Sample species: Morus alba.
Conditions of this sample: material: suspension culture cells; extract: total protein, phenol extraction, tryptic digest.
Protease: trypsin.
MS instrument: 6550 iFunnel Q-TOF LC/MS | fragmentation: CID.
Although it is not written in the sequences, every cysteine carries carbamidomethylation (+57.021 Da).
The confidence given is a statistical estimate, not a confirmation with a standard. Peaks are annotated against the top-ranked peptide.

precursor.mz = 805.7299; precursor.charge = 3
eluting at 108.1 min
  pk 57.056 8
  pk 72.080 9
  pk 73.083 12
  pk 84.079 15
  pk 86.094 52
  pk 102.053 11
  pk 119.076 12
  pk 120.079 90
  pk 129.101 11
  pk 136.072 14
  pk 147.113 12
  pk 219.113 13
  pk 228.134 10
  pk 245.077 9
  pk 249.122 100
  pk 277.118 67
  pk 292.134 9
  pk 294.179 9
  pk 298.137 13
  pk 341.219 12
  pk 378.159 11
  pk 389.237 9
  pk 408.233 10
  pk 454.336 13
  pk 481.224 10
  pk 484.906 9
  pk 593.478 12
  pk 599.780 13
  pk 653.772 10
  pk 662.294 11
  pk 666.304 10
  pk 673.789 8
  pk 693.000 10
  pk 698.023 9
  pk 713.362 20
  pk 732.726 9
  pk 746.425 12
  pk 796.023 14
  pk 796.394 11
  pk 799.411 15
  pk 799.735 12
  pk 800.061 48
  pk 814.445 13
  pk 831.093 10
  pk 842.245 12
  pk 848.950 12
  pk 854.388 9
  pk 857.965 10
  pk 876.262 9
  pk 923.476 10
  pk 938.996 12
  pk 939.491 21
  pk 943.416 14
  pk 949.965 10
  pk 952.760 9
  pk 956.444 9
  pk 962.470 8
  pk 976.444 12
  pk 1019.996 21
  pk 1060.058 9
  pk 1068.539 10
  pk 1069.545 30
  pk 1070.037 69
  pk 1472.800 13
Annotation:
147.113,y(1) +K
389.237,y(3) +LE
976.444,y(8)
1472.800,y(13)
857.965,y(15)(2+) +Q[Deamidated]I
939.491,y(16)(2+) +Y
1070.037,y(18)(2+) +TC
277.118,b(2) +FE
378.159,b(3) +T
956.444,b(16)(2+)
129.101,y(1)-H2O
848.950,y(15)-H2O(2+)
249.122,a(2)
799.735,precursor-H2O(3+)
800.061,precursor-NH3(3+)
245.077,internal DE
72.080,imm V
86.094,imm L/I
102.053,imm E
120.079,imm F
Top candidate: FETCYQ[Deamidated]IALAIKDEVEDLEK (prob. 0.60) / FETCYQIALAIKDEVEDLEK selected as M+1 (prob. 0.15)
The extra dalton could be deamidation or an isotope peak.
Precursor neutral mass: 2414.168 Da